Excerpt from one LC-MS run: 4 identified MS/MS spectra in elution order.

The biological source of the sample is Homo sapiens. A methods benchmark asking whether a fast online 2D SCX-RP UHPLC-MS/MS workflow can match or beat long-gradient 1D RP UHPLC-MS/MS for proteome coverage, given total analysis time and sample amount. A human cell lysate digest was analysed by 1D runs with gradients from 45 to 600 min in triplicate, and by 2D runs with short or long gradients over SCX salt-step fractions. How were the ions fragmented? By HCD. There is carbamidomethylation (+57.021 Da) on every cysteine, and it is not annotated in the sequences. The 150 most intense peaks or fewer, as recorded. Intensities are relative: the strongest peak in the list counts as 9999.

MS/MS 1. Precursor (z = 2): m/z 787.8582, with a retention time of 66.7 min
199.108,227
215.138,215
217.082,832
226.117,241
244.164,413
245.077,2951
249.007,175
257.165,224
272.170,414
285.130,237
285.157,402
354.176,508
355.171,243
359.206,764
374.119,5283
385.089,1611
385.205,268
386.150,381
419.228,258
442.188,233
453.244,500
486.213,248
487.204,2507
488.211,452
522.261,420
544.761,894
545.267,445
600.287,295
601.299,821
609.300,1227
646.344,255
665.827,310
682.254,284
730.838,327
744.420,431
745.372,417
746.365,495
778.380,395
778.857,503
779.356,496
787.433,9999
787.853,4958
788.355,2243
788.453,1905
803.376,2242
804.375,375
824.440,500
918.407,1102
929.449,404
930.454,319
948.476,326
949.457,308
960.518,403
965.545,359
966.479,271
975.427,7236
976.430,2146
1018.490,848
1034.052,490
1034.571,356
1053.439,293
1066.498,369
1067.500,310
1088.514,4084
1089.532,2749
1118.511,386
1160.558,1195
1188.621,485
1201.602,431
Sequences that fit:
* DEELLGDGHSYSPR: 99%
Calculated mass: 1573.7009 Da
Ions assigned:
mz,ion
975.427,y9
374.119,b3
787.853,precursor^2
1088.514,y10
245.077,b2
487.204,b4
788.355,precursor^2 isotope
803.376,y7
976.430,y9 isotope
609.300,y5
918.407,y8
544.761,y10^2
217.082,a2
601.299,y11^2
359.206,y3
778.857,precursor-H2O^2
779.356,precursor-H2O^2 isotope
746.365,y6
488.211,b4 isotope
545.267,y10^2 isotope
1201.602,y11
522.261,y4
272.170,y2
804.375,y7 isotope
665.827,y12^2
600.287,b5
1053.439,b10

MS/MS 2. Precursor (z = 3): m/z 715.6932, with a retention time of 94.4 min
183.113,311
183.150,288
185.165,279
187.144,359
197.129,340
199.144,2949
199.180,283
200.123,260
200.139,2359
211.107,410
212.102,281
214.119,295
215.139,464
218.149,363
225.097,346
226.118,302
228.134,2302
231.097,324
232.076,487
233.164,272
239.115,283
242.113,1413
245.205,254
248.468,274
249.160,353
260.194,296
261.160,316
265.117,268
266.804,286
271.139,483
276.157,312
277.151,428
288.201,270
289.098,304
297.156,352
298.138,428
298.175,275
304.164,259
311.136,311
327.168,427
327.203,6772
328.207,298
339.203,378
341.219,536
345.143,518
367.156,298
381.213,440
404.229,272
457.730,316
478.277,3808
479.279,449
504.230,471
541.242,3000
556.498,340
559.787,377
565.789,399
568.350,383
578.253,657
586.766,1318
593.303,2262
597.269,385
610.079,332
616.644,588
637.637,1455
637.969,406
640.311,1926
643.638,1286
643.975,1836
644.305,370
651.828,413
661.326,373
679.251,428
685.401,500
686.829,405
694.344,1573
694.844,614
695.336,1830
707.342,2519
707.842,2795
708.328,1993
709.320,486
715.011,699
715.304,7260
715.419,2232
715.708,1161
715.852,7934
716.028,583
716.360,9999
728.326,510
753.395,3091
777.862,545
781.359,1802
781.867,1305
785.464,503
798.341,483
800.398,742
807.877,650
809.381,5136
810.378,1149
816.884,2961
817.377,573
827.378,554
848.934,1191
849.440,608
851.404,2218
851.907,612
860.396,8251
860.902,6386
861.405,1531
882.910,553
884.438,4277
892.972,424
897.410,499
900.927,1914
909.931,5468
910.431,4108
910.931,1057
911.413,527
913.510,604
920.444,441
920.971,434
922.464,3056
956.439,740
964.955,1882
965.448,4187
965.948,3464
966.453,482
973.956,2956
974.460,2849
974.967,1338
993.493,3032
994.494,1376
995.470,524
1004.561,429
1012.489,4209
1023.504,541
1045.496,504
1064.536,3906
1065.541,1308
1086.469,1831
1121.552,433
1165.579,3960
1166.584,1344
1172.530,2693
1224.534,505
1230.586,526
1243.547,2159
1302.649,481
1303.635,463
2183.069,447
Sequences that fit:
* VVQVSAGDSHTAALTDDGRVF: 99%
Calculated mass: 2144.0498 Da
Ions assigned:
mz,ion
860.396,y17^2
327.203,b3
860.902,y17^2 isotope
909.931,y18^2
809.381,y7
965.448,y19-NH3^2
910.431,y18^2 isotope
1165.579,y11
1064.536,y10
478.277,y4
965.948,y19-NH3^2 isotope
922.464,y8
993.493,y9
816.884,y16^2
973.956,y19^2
199.144,b2
974.460,y19^2 isotope
200.139,VQ-CO internal
228.134,VQ internal
593.303,y5
851.404,y17-H2O^2
708.328,y6
900.927,y18-H2O^2
964.955,y19-H2O^2
695.336,y13^2
781.359,y15^2
861.405,y17^2 2nd isotope
994.494,y9 isotope
1166.584,y11 isotope
974.967,y19^2 2nd isotope
1065.541,y10 isotope
781.867,y15^2 isotope
810.378,y7 isotope
910.931,y18^2 2nd isotope
807.877,y16-H2O^2
851.907,y17-H2O^2 isotope
1023.504,y20^2
966.453,y19-NH3^2 2nd isotope
1302.649,y12
215.139,LT internal
479.279,y4 isotope
651.828,y12^2
686.829,y13-NH3^2
187.144,LT-CO internal
297.156,y5^2
225.097,SH internal
197.129,LT-H2O internal
328.207,b3 isotope
239.115,HT internal
404.229,y3-NH3

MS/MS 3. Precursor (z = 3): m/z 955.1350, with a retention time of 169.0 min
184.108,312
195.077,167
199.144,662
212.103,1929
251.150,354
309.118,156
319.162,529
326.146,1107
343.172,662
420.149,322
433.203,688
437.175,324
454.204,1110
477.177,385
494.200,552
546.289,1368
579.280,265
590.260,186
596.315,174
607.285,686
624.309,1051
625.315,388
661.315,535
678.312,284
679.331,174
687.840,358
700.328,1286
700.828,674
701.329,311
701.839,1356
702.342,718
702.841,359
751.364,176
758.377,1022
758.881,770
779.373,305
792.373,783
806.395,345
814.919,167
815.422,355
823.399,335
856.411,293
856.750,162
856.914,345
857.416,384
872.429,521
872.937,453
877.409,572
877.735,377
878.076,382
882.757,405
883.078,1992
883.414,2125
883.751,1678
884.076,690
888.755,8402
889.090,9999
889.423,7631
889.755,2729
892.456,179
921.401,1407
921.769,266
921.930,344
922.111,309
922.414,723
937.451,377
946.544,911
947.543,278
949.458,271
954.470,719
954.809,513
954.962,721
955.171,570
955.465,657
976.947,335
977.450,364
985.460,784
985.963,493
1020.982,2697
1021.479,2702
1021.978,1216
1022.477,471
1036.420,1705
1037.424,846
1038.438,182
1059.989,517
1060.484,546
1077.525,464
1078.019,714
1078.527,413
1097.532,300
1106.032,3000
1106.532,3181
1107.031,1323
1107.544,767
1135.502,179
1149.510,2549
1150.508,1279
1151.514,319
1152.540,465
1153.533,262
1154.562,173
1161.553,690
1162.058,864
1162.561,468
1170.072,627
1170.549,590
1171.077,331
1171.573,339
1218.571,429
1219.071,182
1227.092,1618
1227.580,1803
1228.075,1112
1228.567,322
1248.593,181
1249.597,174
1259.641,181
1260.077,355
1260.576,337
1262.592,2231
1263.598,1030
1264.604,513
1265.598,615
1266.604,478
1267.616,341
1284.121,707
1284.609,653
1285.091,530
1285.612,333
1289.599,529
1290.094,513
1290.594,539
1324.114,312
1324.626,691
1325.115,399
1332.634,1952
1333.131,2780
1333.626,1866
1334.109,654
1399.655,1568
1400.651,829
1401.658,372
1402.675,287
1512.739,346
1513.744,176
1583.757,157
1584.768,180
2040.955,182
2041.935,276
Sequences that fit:
* VVPNNQGIAQEEALHLIDEMDLNGDK at M+1: 85%
* none of these: 15%
Calculated mass: 2861.3865 Da
Ions assigned:
mz,ion
889.090,y24^3 isotope
888.755,y24^3
889.423,y24^3 2nd isotope
1106.532,y20^2 isotope
1106.032,y20^2
1333.131,y24^2 isotope
889.755,y24^3 3rd isotope
1021.479,y18^2 isotope
1020.982,y18^2
1149.510,y10
1262.592,y11
1332.634,y24^2
212.103,PN internal
1333.626,y24^2 2nd isotope
1036.420,y9
1227.092,y22^2
1399.655,y12
921.401,y8
546.289,y5
1107.031,y20^2 2nd isotope
700.328,y12^2
1150.508,y10 isotope
1021.978,y18^2 2nd isotope
454.204,PNNQ internal
326.146,PNN internal
624.309,PNNQGI internal
1263.598,y11 isotope
1162.058,y21-NH3^2 isotope
1037.424,y9 isotope
1400.651,y12 isotope
985.460,y17^2
1078.019,y19^2 isotope
1284.121,y23^2
1324.626,y24-NH3^2 isotope
1161.553,y21-NH3^2
433.203,y4
700.828,y12^2 isotope
199.144,b2
1170.072,y21^2
1265.598,y11 3rd isotope
661.315,y6
319.162,y3
1264.604,y11 2nd isotope
954.809,precursor^3
985.963,y17^2 isotope
1022.477,y18^2 3rd isotope
1162.561,y21-NH3^2 2nd isotope
1077.525,y19^2
1218.571,y22-NH3^2
1078.527,y19^2 2nd isotope
625.315,PNNQGI internal isotope
857.416,y15^2 isotope
1401.658,y12 2nd isotope
977.450,y17-NH3^2 isotope
251.150,LH internal
1512.739,y13
856.914,y15^2
976.947,y17-NH3^2
1151.514,y10 2nd isotope
1324.114,y24-NH3^2
184.108,PN-CO internal
701.329,y12^2 2nd isotope
1097.532,y20-NH3^2
856.411,y23^3
1219.071,y22-NH3^2 isotope
2040.955,y18
1584.768,y14 isotope
1513.744,y13 isotope
856.750,y23^3 isotope
1583.757,y14

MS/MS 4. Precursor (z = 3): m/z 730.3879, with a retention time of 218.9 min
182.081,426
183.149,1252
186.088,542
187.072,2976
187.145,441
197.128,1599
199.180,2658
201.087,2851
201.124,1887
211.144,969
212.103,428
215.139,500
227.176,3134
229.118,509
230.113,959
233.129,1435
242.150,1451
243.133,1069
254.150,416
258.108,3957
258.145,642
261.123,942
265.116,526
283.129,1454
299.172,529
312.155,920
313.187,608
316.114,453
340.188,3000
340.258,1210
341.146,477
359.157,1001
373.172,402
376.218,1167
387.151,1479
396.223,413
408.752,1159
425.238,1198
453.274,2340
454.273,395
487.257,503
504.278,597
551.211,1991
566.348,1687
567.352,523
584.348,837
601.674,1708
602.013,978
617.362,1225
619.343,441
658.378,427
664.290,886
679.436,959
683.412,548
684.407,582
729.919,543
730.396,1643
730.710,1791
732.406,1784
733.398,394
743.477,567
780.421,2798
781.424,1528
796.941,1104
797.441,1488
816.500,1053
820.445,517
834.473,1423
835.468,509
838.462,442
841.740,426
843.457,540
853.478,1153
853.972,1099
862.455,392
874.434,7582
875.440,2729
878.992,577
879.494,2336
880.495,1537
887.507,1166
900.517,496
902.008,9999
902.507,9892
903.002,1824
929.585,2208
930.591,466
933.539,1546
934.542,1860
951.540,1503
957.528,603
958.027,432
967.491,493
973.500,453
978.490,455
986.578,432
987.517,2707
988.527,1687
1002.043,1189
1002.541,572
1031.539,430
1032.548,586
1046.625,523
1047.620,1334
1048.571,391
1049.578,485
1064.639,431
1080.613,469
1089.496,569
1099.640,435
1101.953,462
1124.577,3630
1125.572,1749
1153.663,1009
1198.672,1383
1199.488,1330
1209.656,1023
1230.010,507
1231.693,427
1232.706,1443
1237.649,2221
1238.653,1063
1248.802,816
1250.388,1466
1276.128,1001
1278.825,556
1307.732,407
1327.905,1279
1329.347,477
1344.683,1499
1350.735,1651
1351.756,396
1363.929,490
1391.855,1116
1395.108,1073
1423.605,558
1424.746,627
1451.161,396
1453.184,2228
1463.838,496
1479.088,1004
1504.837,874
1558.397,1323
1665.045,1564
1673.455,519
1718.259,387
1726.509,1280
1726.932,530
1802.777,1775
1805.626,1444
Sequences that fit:
* ADAEPLEIILHLPLLCEDK: 99%
Calculated mass: 2188.1450 Da
Ions assigned:
mz,ion
902.008,y15^2
902.507,y15^2 isotope
874.434,y7
258.108,b3
1124.577,y9
340.188,EPL internal
187.072,b2
875.440,y7 isotope
987.517,y8
453.274,PLEI internal
1237.649,y10
551.211,y4
903.002,y15^2 2nd isotope
732.406,y12^2
1125.572,y9 isotope
988.527,y8 isotope
1350.735,y11
797.441,y13^2 isotope
387.151,b4
340.258,IIL internal
1002.043,y17^2
853.478,y14^2
796.941,y13^2
853.972,y14^2 isotope
1238.653,y10 isotope
359.157,a4
230.113,a3
679.436,PLEIIL internal
664.290,y5
957.528,y16-H2O^2
1002.541,y17^2 isotope
1463.838,y12
316.114,DAE internal
619.343,y10^2
958.027,y16-H2O^2 isotope
373.172,y3-H2O
454.273,PLEI internal isotope